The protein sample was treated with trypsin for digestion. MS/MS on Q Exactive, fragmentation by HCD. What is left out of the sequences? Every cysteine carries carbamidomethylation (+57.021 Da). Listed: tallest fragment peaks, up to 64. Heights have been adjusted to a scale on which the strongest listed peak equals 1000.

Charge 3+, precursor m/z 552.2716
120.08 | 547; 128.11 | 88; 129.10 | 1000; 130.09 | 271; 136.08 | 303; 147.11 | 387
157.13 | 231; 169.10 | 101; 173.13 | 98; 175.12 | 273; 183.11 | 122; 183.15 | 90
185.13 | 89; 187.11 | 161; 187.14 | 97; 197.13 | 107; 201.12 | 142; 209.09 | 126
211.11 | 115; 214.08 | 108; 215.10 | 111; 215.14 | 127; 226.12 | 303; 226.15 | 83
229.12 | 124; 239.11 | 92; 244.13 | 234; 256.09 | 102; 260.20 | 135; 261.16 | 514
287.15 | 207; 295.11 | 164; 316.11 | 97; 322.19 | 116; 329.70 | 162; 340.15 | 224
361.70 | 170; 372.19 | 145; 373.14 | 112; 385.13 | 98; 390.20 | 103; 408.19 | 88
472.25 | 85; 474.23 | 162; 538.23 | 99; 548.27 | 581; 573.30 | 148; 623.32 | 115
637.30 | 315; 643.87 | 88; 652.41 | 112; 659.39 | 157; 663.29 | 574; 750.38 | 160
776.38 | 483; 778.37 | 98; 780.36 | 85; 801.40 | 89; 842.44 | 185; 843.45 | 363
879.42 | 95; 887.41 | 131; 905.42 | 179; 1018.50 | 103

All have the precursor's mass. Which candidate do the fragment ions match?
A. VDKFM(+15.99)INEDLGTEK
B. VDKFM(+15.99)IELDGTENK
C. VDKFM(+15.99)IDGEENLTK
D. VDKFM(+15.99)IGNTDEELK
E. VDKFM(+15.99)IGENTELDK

Choice B, VDKFM(+15.99)IELDGTENK.

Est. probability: 0.99
Labelled peaks: y1-H2O (129.10), y5 (548.27), y6 (663.29), imm. F (120.08), y2 (261.16), y7 (776.38), y1 (147.11), b5 (637.30), y1-NH3 (130.09), y2-NH3 (244.13), y8 (905.42), internal FM(+15.99) (295.11), a2 (187.11), b6 (750.38), b5-CH4SO (573.30), y3-H2O (372.19), internal LD-CO (201.12), y8-H2O (887.41), internal LD (229.12), b2 (215.10), y3 (390.20), y9 (1018.50), internal DKFM(+15.99) (538.23), y13++ (778.37), b7 (879.42), internal FM(+15.99)I (408.19), b4-H2O (472.25)